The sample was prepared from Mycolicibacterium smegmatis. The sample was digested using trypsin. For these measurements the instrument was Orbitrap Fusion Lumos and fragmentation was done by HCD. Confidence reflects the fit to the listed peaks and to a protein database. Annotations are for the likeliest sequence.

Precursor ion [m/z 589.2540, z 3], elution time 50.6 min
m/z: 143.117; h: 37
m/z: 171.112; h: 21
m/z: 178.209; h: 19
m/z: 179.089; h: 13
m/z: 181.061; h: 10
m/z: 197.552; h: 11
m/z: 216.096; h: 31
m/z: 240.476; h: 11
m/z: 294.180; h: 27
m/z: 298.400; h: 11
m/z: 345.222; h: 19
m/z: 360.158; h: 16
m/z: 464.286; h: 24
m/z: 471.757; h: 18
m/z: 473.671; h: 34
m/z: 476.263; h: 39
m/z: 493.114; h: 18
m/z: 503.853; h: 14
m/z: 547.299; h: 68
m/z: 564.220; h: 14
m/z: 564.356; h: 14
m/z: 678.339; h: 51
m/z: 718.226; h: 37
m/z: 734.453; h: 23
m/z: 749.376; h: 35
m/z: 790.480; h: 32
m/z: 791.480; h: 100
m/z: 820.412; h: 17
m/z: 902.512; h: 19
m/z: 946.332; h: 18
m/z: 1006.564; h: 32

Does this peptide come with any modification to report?
Yes. To be listed: carbamidomethylation on C1 and carbamidomethylation on C3.

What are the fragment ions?
- 345.222: y3 +VAR
- 476.263: y4 +M
- 547.299: y5 +A
- 678.339: y6 +M
- 749.376: y7 +A
- 820.412: y8 +A
- 493.114: b4
- 718.226: b6 +PQ
- 946.332: b8 +LD

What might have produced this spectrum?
{"C[Carbamidomethyl]DC[Carbamidomethyl]GPQLDAAMAMVAR": "99%"}

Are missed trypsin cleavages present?
No.

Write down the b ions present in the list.
b4, b6 and b8.

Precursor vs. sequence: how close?
Expected m/z 589.2545; deviation -0.8 ppm.

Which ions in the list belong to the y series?
y3, y4, y5, y6, y7 and y8.